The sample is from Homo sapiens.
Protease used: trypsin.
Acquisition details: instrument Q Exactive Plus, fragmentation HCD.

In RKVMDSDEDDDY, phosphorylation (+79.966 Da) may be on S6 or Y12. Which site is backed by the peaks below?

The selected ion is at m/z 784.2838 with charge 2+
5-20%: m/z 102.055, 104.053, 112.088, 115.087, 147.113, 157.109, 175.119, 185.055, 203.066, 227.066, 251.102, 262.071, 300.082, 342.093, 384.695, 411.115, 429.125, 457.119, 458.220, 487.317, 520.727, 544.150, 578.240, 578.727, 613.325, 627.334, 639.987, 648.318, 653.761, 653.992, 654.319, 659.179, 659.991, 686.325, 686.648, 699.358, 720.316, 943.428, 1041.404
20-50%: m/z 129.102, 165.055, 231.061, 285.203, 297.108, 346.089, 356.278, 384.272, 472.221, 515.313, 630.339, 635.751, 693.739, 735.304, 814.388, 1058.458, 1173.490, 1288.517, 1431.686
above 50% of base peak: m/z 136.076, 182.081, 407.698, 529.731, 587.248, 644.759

Modification at S6 explains y1+ at 182.081, y2+ at 297.108 and b11++ at 693.739; modification at Y12 does not. Site = S6; peptide = RKVMDS(ph)DEDDDY.

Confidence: 0.99
What each peak is:
- b11-H3PO4++, 644.759
- imm(Y), 136.076
- b10-H3PO4++, 587.248
- y1+, 182.081
- b9-H3PO4++, 529.731
- b7-H3PO4++, 407.698
- b5+, 630.339
- b7-H3PO4+, 814.388
- b3+, 384.272
- parent-H3PO4++, 735.304
- b4+, 515.313
- y2+, 297.108
- internal DD, 231.061
- b11-H3PO4+, 1288.517
- b10-H3PO4+, 1173.490
- b9-H3PO4+, 1058.458
- b8-H3PO4++, 472.221
- a3+, 356.278
- b2+, 285.203
- internal DDD, 346.089
- b11++, 693.739
- b8-H3PO4+, 943.428
- imm(R-NH3), 112.088
- b6-H3PO4+, 699.358
- b9++, 578.727
- imm(E), 102.055
- internal DD-CO, 203.066
- imm(M), 104.053
- a4+, 487.317
- b8+, 1041.404